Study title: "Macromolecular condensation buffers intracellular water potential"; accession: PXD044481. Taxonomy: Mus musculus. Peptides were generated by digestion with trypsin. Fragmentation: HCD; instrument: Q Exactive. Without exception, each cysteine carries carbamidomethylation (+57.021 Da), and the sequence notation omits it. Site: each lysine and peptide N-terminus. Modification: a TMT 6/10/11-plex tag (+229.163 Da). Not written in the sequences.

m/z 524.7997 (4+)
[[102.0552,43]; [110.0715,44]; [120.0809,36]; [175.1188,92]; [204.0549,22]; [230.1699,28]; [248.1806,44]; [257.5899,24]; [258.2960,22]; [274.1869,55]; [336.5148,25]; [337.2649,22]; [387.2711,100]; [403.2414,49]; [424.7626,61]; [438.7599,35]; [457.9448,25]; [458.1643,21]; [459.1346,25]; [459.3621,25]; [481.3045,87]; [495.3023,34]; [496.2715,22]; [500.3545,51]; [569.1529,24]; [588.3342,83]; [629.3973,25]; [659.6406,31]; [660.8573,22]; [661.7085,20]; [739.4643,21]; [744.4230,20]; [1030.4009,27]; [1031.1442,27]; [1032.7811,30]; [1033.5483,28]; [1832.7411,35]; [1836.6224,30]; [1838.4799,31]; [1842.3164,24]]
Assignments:
102.0552	imm E
110.0715	imm H
175.1188	y_1
230.1699	tag ion
274.1869	y_2
387.2711	y_3
496.2715	b_2
500.3545	y_4
629.3973	y_5
744.4230	y_6
Suggested sequence: EHLLM(+15.99)ALADLDELLVR
ID confidence: 90%
Lower-ranked matches: nothing close
Modifications: oxidation on M5; Error: +7.0 ppm; Backbone bonds with an ion: 7 of 15; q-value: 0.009; Organism: Mus musculus